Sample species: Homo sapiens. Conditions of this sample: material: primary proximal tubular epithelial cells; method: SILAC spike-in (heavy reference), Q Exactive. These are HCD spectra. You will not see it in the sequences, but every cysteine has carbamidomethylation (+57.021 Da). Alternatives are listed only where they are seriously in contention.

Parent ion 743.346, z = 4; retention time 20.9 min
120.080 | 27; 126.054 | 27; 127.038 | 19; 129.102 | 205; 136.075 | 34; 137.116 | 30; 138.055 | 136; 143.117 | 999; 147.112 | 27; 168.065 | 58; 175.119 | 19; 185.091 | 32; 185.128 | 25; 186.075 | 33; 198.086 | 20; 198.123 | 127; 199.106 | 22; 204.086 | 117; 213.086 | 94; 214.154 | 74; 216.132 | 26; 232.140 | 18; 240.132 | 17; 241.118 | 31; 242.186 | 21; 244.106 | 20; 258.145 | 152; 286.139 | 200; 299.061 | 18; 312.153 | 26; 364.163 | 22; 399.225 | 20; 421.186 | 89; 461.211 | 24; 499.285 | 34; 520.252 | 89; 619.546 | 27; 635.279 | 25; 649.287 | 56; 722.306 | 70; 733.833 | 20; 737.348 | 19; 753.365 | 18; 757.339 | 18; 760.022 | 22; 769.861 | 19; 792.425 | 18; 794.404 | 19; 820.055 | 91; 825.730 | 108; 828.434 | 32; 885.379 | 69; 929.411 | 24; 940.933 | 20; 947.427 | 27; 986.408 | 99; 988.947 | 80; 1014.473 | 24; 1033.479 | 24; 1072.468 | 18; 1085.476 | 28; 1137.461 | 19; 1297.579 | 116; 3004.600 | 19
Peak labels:
129.102 → y1-H2O
136.075 → imm Y
147.112 → y1
240.132 → b4-H2O^2
364.163 → y3
421.186 → y4
520.252 → y5
635.279 → y6
649.287 → y12^2
722.306 → y7
885.379 → y8
947.427 → y17-NH3^2
986.408 → y9
1085.476 → y10
1297.579 → y12
Likeliest peptide: (+43.01)-KIDPTVTMMQVEEKPDVTYSDVGGCK
Certainty: medium
Next best: K(+43.01)IDPTVTMMQVEEKPDVTYSDVGGCK, very low
Localization is not certain.
Protein match: 26S proteasome regulatory subunit 7 (PSMC2, P35998) | Location: 156-181 | Taxon: Homo sapiens | Neutral mass: 2969.355 Da